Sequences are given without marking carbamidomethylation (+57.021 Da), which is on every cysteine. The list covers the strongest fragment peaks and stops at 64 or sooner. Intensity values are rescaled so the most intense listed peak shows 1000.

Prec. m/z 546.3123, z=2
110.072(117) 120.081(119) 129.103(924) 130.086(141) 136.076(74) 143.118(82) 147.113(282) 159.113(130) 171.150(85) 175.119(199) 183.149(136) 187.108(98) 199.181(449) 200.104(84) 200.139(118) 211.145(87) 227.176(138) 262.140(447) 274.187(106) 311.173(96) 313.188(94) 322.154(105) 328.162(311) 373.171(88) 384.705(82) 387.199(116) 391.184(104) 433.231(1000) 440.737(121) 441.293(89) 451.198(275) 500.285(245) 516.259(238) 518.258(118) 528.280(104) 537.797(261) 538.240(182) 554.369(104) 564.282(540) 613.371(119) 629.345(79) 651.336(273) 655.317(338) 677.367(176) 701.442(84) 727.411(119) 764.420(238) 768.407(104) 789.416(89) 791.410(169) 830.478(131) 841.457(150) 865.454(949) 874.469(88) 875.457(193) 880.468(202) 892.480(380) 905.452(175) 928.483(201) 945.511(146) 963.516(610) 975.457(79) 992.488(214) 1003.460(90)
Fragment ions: y1 +K (147.113) | y2 +D (262.140) | y3 +E (391.184) | y5 +LF (651.336) | y6 +I (764.420) | y7 +Q (892.480) | y8 +A (963.516) | b2 +KA (200.139) | b5 +QIL (554.369) | b6 +F (701.442) | b7 +E (830.478) | b8 +D (945.511) | y1-H2O (129.103) | y1-NH3 (130.086) | y3-H2O (373.171) | y7-H2O (874.469) | y7-NH3 (875.457) | b3-NH3 (311.173) | b8-NH3 (928.483) | prec-NH3 2+ (537.797) | internal AQI (313.188) | imm. F (120.081)
Best candidate: KAQILFEDK [90%]
PTMs: none
Mass error: +7.1 ppm
Matched intensity: 38%
Cleavages seen: 8 of 8
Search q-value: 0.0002
Protein: Na(+)-translocating NADH-quinone reductase subunit A (nqrA, Q9KPS1)
Location: 53-61
Taxon: Vibrio cholerae
Neutral mass: 1090.610 Da
Likely interfering peptide: VSNNLLEM[+15.9949]R [z=2] - y1 (175.119) | b2 (187.108) | y2 (322.154) | y3 (451.198) | b5 (528.280) | y4 (564.282) | y5 (677.367) | y6 (791.410) | y7 (905.452) | y8 (992.488)

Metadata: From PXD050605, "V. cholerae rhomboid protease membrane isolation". The sample analysed here came from Vibrio cholerae O1 biovar El Tor str. N16961. Sample details: strain: N16961; material: membrane fraction; fraction: gel band 10. The digest was prepared with trypsin. The spectra were recorded on Orbitrap Fusion Lumos.